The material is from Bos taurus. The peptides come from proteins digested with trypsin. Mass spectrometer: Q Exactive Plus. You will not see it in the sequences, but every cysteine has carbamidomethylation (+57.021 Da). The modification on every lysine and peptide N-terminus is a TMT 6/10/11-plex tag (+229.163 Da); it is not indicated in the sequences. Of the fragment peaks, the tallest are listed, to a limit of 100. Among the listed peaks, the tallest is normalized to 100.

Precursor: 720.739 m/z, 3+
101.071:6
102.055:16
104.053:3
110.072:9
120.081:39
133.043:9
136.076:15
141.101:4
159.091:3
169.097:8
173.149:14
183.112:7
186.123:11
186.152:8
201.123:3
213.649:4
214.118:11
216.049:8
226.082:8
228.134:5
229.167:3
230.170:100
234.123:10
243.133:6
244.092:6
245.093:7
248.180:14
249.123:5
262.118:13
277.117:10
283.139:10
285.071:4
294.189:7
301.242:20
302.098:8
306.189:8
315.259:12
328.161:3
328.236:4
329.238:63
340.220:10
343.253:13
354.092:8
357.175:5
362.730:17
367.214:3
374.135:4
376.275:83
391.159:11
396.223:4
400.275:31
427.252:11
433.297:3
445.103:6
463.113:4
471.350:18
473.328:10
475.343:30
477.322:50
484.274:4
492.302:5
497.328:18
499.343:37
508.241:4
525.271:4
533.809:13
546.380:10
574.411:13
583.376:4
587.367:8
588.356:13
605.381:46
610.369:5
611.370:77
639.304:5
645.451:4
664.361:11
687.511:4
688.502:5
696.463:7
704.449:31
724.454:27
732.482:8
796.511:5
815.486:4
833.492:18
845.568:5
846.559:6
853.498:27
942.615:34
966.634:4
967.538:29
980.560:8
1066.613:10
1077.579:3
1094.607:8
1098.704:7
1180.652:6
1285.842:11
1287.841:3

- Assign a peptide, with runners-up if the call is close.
  VPANLENVNFEVQTK
Assignment confidence: firm
Next best: none found

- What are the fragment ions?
  101.071,imm(Q)
102.055,imm(E)
120.081,imm(F)
141.101,int PA-CO
169.097,int PA
186.123,int NV-CO
214.118,int NV
226.082,int EN-H2O
228.134,int NL
230.170,tag ion
234.123,int NF-CO
243.133,int LE
244.092,int EN
249.123,int FE-CO
262.118,int NF
277.117,int FE
283.139,int PAN
294.189,y3-H2O^2
301.242,a1
328.161,int NVN
329.238,b1
357.175,int NLE
376.275,y1
391.159,int NFE
396.223,int PANL
477.322,y2
497.328,b3
583.376,a4
587.367,y3-H2O
588.356,y3-NH3
605.381,y3
611.370,b4
639.304,int PANLEN
696.463,a5
704.449,y4
724.454,b5
815.486,y5-H2O
833.492,y5
853.498,b6
967.538,b7
980.560,y6
1066.613,b8
1077.579,y7-NH3
1094.607,y7
1180.652,b9

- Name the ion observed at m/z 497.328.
  For m/z 497.328, the assignment is b3: the first 3 residues (VPA), charge 1+.

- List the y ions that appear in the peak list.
  y1, y2, y3, y4, y5, y6 and y7.

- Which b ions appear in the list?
  b1, b3, b4, b5, b6, b7, b8 and b9.